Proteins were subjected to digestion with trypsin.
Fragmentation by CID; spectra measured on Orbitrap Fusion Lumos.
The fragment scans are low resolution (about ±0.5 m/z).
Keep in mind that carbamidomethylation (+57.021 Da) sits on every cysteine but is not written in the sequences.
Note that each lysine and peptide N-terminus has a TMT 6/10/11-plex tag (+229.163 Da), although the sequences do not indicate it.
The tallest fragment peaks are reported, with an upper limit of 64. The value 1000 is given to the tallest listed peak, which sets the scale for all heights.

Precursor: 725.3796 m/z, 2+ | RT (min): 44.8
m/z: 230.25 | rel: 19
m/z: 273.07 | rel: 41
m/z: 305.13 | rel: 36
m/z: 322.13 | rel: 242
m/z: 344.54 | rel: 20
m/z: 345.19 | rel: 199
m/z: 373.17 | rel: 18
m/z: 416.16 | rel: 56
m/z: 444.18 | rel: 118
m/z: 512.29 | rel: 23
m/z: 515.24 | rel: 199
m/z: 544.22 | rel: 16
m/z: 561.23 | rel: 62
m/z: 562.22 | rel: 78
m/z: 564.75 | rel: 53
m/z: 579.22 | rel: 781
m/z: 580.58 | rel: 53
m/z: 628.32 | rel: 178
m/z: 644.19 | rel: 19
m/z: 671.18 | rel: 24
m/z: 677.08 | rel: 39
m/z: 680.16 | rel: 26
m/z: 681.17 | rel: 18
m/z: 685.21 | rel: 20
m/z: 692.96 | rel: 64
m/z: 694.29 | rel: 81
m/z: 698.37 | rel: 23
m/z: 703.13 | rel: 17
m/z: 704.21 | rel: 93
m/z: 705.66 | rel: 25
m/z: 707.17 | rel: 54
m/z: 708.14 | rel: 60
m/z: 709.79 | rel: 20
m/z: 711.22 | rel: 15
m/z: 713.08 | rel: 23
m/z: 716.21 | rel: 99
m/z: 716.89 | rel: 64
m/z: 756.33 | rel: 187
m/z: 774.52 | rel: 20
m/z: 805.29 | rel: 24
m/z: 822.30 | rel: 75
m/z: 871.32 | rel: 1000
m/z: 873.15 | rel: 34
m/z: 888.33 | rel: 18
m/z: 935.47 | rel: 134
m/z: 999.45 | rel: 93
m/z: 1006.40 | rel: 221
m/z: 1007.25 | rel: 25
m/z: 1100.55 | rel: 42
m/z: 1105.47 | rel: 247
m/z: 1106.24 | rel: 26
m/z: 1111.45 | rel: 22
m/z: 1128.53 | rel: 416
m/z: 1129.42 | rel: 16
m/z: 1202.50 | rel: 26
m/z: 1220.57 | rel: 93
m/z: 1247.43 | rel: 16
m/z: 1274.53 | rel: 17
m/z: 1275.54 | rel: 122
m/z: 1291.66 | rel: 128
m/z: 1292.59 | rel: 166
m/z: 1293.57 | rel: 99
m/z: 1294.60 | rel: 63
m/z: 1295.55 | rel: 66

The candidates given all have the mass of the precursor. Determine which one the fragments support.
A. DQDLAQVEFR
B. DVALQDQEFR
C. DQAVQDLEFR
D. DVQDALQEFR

Candidate B: DVALQDQEFR. The counts of b and y ions that match are 6 for A, 16 for B, 8 for C and 10 for D.

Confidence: very strong
Ions assigned: [(305.13, "y2-NH3+"), (322.13, "y2+"), (345.19, "b1+"), (416.16, "a2+"), (444.18, "b2+"), (515.24, "b3+"), (561.23, "y4-H2O+"), (562.22, "y4-NH3+"), (579.22, "y4+"), (628.32, "b4+"), (694.29, "y5+"), (716.21, "precursor-H2O++"), (756.33, "b5+"), (805.29, "y6-NH3+"), (822.30, "y6+"), (871.32, "b6+"), (935.47, "y7+"), (999.45, "b7+"), (1006.40, "y8+"), (1007.25, "y8+ isotope"), (1100.55, "a8+"), (1105.47, "y9+"), (1111.45, "b8-NH3+"), (1128.53, "b8+"), (1129.42, "b8+ isotope"), (1275.54, "b9+")]